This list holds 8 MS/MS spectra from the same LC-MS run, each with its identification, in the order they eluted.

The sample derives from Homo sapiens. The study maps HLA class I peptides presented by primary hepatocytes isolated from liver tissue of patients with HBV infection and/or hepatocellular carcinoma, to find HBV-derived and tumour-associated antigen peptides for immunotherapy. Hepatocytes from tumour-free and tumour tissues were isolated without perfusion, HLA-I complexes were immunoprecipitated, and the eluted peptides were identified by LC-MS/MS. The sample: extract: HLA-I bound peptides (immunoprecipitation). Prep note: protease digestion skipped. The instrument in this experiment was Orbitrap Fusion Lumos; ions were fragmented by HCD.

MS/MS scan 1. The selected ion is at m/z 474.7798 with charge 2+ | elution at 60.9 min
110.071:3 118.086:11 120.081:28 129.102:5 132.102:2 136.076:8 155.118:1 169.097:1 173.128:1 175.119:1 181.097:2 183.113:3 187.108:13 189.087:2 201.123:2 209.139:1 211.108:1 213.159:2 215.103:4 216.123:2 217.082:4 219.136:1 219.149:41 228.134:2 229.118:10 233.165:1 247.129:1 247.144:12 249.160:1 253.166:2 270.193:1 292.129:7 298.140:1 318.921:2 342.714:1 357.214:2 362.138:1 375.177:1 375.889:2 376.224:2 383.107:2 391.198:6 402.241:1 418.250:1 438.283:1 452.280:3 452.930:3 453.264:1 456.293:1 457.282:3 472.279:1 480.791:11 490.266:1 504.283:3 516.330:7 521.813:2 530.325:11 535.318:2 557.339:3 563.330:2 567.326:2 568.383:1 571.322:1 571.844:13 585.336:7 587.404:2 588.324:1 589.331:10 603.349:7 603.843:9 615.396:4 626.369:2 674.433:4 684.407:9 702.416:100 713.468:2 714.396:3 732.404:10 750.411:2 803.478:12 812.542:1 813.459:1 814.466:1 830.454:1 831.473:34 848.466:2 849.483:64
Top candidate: VFLRVSEV (confidence 99%)
Calculated monoisotopic mass: 947.5440 Da
Error: +1.1 ppm
Matched intensity: 64%
Bonds covered: 7 of 7
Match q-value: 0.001
Protein: Transcriptional regulator protein Pur-beta (PURB, Q96QR8)
Position in protein: 243-250
Neutral mass: 947.545 Da
Order taken from the database: none
Assigned peaks:
y1 118.086
y2 247.129
y5 589.331
y6 702.416
y7 849.483
b2 247.144
b4 516.330
b5 615.396
b7 831.473
y2-H2O 229.118
y5-H2O 571.322
b6-H2O^2+ 342.714
b7-H2O 813.459
a2 219.149
a5 587.404
a7 803.478
int VS-H2O 169.097
int VS 187.108
int SE-CO 189.087
int SE 217.082
int LR 270.193
int LRVS 456.293
imm F 120.081

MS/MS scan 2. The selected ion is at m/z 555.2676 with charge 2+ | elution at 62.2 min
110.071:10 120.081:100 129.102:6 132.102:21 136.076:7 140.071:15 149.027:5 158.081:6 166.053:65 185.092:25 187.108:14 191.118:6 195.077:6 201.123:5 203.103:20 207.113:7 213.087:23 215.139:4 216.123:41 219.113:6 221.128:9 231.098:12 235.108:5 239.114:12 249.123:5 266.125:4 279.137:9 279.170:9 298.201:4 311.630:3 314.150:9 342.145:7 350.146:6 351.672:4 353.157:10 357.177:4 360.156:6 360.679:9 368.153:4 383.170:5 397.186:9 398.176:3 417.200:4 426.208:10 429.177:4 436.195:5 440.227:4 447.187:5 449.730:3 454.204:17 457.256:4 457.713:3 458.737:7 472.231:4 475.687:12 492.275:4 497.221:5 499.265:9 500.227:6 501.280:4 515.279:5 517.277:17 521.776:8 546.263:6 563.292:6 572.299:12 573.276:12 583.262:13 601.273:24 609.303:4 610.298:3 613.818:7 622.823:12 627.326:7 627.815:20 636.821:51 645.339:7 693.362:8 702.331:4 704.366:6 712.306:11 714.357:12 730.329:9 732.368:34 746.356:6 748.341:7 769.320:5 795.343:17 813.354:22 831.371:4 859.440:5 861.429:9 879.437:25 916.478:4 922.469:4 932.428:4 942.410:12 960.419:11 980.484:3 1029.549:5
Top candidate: ETFSQHTFL (confidence 99%)
Calculated monoisotopic mass: 1108.5189 Da
Error: +1.6 ppm
Matched intensity: 38%
Bonds covered: 7 of 8
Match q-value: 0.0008
Neutral mass: 1108.521 Da
Order taken from the database: H6-T7
Assigned peaks:
y1 132.102
y2 279.170
y4 517.277
y5 645.339
y6 732.368
y7 879.437
y7^2+ 440.227
y8 980.484
b2 231.098
b7 831.371
y4-H2O 499.265
y5-H2O 627.326
y6-H2O 714.357
y7-H2O 861.429
b2-H2O 213.087
b3-H2O 360.156
b4-H2O 447.187
b6-H2O 712.306
b7-H2O 813.354
b8-H2O 960.419
a2 203.103
prec-H2O^2+ 546.263
int SQH 353.157
int SQHT 454.204
int FSQH 500.227
imm H 110.071
imm F 120.081

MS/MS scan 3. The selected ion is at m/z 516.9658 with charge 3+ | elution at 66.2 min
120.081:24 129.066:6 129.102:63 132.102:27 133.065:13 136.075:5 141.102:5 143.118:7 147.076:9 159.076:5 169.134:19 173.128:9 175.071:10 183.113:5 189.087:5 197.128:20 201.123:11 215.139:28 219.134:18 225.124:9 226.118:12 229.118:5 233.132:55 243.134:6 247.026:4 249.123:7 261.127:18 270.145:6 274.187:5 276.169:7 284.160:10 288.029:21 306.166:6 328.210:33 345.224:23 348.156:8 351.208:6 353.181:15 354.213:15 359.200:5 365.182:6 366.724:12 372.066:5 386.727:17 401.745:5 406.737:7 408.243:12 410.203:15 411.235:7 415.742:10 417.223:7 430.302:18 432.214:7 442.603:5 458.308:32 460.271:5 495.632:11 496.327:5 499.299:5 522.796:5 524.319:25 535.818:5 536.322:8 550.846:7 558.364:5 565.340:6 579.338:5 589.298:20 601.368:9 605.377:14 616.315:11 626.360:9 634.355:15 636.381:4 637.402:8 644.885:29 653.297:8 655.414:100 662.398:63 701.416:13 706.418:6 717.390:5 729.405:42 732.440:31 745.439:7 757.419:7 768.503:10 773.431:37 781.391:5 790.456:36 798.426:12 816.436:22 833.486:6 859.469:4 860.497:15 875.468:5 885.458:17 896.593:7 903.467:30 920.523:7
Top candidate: M[Oxidation]LSTGFKIPQKGIL (confidence 99%)
Calculated monoisotopic mass: 1547.8745 Da
Error: +0.7 ppm
Matched intensity: 33%
Bonds covered: 9 of 13
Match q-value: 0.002
Protein: Carbamoyl-phosphate synthase [ammonia], mitochondrial (CPS1, P31327)
Position in protein: 1350-1363
Neutral mass: 1547.876 Da
Order taken from the database: M1-L2, G5-F6, K11-I13
Assigned peaks:
y1 132.102
y4 430.302
y5 558.364
y6 655.414
y6^2+ 328.210
y7 768.503
y8 896.593
y10^2+ 550.846
y11^2+ 601.368
y12^2+ 644.885
b2 261.127
b3 348.156
b6 653.297
b7 781.391
b2-CH4SO 197.128
b3-CH4SO 284.160
b6-CH4SO 589.298
b7-CH4SO 717.390
a2 233.132
prec-CH4SO^3+ 495.632
int PQK 354.213
int PQKG 411.235
int PQKGI 524.319
imm F 120.081

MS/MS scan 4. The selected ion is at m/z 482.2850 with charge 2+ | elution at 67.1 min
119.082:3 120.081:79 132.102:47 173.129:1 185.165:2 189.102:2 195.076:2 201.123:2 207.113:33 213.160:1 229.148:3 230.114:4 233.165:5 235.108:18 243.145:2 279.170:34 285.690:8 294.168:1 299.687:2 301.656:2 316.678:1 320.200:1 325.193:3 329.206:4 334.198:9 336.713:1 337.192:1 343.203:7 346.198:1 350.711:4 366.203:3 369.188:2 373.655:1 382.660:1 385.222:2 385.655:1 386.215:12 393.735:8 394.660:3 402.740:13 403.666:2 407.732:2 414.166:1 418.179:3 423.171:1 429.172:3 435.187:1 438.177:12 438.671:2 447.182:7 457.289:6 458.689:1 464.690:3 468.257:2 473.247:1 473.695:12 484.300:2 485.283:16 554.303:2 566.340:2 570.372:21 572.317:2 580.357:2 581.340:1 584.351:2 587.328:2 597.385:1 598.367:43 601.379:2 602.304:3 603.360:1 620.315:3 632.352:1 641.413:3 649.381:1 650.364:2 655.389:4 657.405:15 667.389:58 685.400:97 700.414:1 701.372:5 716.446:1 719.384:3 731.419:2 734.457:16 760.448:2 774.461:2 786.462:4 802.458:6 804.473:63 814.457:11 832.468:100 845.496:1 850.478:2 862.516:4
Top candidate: TQRVISFI (confidence 99%)
Calculated monoisotopic mass: 962.5549 Da
Error: +0.6 ppm
Matched intensity: 80%
Bonds covered: 7 of 7
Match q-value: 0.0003
Protein: Cytoplasmic dynein 1 heavy chain 1 (DYNC1H1, Q14204)
Position in protein: 2676-2683
Neutral mass: 962.555 Da
Order taken from the database: none
Assigned peaks:
y1 132.102
y2 279.170
y3 366.203
y6 734.457
y7 862.516
b2 230.114
b3 386.215
b4 485.283
b4^2+ 243.145
b5 598.367
b5^2+ 299.687
b6 685.400
b6^2+ 343.203
b7 832.468
y6-H2O 716.446
y7-NH3 845.496
b3-NH3 369.188
b4-NH3 468.257
b5-H2O 580.357
b5-NH3 581.340
b6-H2O 667.389
b6-H2O^2+ 334.198
b7-H2O 814.457
b7-H2O^2+ 407.732
a4 457.289
a5 570.372
a6 657.405
a7 804.473
int IS-CO 173.129
int VI-CO 185.165
int IS 201.123
int SF-CO 207.113
int VI 213.160
int SF 235.108
imm F 120.081

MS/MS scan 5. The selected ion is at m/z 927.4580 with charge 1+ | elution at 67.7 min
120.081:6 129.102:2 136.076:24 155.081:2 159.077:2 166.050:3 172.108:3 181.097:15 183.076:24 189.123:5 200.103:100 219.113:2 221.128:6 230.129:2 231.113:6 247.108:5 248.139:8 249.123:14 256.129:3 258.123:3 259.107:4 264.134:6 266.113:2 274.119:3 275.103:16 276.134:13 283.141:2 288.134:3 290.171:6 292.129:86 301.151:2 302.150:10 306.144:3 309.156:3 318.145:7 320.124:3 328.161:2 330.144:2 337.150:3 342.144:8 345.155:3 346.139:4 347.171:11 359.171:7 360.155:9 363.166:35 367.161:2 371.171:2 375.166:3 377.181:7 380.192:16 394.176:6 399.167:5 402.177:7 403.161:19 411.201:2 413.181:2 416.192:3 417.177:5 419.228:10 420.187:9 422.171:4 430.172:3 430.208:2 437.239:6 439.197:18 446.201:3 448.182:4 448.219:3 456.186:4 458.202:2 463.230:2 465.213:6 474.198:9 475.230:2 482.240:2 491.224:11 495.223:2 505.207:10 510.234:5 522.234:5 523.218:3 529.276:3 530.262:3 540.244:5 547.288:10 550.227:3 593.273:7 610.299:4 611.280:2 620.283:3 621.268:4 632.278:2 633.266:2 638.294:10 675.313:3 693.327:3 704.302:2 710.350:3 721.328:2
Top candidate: AQYQFTGI (confidence 99%)
Calculated monoisotopic mass: 926.4498 Da
Error: +1.0 ppm
Matched intensity: 40%
Bonds covered: 5 of 7
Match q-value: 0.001
Protein: ATP synthase F(0) complex subunit k, mitochondrial (ATP5MK, Q96IX5)
Position in protein: 8-15
Neutral mass: 926.451 Da
Order taken from the database: A1-Q2, G7-I8
Assigned peaks:
y2 189.123
y3 290.171
y4 437.239
b2 200.103
b3 363.166
b4 491.224
b5 638.294
y4-H2O 419.228
y5-H2O 547.288
y6-H2O 710.350
b4-NH3 474.198
b5-H2O 620.283
b5-NH3 621.268
b6-H2O 721.328
a2 172.108
a4 463.230
a5 610.299
int FTG-H2O 288.134
int FTG 306.144
int QFT-H2O 359.171
int QFT 377.181
int QYQ 420.187
int YQF 439.197
int YQFT 540.244
imm F 120.081
imm Y 136.076

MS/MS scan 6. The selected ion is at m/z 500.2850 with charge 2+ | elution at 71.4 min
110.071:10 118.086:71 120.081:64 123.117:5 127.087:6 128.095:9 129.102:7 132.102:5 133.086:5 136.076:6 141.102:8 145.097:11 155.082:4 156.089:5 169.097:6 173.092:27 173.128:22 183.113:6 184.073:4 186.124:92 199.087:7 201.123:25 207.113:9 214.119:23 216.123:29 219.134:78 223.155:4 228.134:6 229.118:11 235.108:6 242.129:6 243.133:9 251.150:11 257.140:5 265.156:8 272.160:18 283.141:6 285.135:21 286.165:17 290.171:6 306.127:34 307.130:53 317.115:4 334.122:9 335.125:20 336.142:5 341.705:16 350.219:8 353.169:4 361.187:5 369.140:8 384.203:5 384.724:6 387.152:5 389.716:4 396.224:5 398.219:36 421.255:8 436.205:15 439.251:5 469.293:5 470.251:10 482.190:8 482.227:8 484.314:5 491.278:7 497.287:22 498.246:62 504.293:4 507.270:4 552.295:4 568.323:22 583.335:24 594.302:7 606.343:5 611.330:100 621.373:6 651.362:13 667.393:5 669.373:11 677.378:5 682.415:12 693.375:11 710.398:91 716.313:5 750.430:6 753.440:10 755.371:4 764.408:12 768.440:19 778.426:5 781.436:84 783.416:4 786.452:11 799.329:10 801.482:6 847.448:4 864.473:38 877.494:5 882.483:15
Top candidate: NVFHLVATV (confidence 99%)
Calculated monoisotopic mass: 998.5549 Da
Error: +0.5 ppm
Matched intensity: 66%
Bonds covered: 7 of 8
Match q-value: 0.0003
Protein: Probable RNA polymerase II nuclear localization protein SLC7A6OS (SLC7A6OS, Q96CW6)
Position in protein: 53-61
Neutral mass: 998.555 Da
Order taken from the database: N1-V2
Assigned peaks:
y1 118.086
y2 219.134
y3 290.171
y7 786.452
b2 214.119
b3 361.187
b4 498.246
b5 611.330
b6 710.398
b7 781.436
b8 882.483
y2-H2O 201.123
y3-H2O 272.160
y5-H2O 484.314
y6-H2O 621.373
y7-H2O 768.440
y7-H2O^2+ 384.724
b5-NH3 594.302
b6-NH3 693.375
b7-NH3 764.408
b8-H2O 864.473
a2 186.124
a4 470.251
a5 583.335
a7 753.440
prec-H2O^2+ 491.278
int AT-CO 145.097
int AT-H2O 155.082
int AT 173.092
int HL-CO 223.155
int HL 251.150
int FH-CO 257.140
int FH 285.135
int HLV 350.219
int VFH 384.203
int FHL 398.219
int HLVA 421.255
int VFHL 497.287
imm H 110.071
imm F 120.081

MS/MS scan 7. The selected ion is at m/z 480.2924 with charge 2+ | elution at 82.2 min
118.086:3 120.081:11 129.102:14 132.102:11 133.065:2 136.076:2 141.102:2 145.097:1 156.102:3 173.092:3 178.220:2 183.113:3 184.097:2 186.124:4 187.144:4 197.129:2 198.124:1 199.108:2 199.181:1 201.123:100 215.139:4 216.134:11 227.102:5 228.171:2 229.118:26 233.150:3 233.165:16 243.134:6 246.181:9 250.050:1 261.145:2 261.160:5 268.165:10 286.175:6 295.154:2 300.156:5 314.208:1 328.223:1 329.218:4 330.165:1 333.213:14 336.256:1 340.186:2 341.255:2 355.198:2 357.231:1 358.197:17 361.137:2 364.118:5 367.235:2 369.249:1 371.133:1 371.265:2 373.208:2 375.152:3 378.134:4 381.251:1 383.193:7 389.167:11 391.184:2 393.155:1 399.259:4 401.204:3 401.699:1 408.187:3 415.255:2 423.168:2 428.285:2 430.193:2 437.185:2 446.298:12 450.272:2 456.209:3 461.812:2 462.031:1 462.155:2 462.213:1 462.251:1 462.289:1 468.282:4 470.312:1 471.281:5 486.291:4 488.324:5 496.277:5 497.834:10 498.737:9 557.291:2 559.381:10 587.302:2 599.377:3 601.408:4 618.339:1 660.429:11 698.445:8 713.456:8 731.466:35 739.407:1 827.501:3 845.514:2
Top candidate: DIATILSKV (confidence 99%)
Calculated monoisotopic mass: 958.5699 Da
Error: +0.4 ppm
Matched intensity: 55%
Bonds covered: 7 of 8
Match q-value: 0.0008
Protein: Outer kinetochore KNL1 complex subunit KNL1 (KNL1, Q8NG31)
Position in protein: 2308-2316
Neutral mass: 958.570 Da
Order taken from the database: D1-I2
Assigned peaks:
y1 118.086
y2 246.181
y3 333.213
y4 446.298
y5 559.381
y6 660.429
y7 731.466
b2 229.118
b3 300.156
b4 401.204
y2-H2O 228.171
y4-H2O 428.285
y4-NH3^2+ 215.139
y7-H2O 713.456
y7-H2O^2+ 357.231
b4-H2O 383.193
b5-H2O 496.277
a2 201.123
a4 373.208
int AT-CO 145.097
int AT 173.092
int SK-H2O 198.124
int SK 216.134
int IAT-H2O 268.165
int IAT 286.175
int ILS 314.208
int TIL 328.223
int LSK 329.218
int IATI 399.259
int TILS 415.255

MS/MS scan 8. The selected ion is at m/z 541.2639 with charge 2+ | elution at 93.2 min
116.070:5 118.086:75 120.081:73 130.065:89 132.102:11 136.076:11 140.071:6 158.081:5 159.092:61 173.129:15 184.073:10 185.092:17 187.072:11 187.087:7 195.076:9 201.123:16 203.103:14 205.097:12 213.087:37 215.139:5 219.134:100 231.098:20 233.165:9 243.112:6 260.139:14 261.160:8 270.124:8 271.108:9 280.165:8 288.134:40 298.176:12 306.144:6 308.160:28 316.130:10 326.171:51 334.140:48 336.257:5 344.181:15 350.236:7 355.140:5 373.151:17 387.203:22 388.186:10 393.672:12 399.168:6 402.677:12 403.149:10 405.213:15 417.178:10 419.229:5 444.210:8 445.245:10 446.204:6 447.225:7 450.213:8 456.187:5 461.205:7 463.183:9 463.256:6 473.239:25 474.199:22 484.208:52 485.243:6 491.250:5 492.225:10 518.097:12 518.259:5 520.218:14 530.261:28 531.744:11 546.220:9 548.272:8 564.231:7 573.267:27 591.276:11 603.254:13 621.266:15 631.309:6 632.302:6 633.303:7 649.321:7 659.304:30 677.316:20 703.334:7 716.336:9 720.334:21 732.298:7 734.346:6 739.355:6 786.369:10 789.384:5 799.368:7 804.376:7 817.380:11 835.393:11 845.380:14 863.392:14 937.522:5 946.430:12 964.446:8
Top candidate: ETIFGEWTV (confidence 99%)
Calculated monoisotopic mass: 1080.5128 Da
Error: +0.4 ppm
Matched intensity: 62%
Bonds covered: 7 of 8
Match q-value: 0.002
Protein: RING finger protein 145 (RNF145, Q96MT1)
Position in protein: 476-484
Neutral mass: 1080.513 Da
Order taken from the database: E1-T2
Assigned peaks:
y1 118.086
y2 219.134
y3 405.213
y5 591.276
b2 231.098
b3 344.181
b4 491.250
b5 548.272
b6 677.316
b7 863.392
b8 964.446
y2-H2O 201.123
y3-H2O 387.203
y5-H2O 573.267
y6-H2O 720.334
b2-H2O 213.087
b3-H2O 326.171
b4-H2O 473.239
b5-H2O 530.261
b6-H2O 659.304
b7-H2O 845.380
b8-H2O 946.430
a2 203.103
a4 463.256
a6 649.321
a7 835.393
int GE 187.072
int FG 205.097
int TI 215.139
int IF-CO 233.165
int WT-CO 260.139
int IF 261.160
int WT-H2O 270.124
int WT 288.134
int EW 316.130
int FGE 334.140
int GEW-H2O 355.140
int GEW 373.151
int EWT-H2O 399.168
int EWT 417.178
int TIFG 419.229
int IFGE 447.225
int GEWT 474.199
int FGEW 520.218
imm F 120.081
imm W 159.092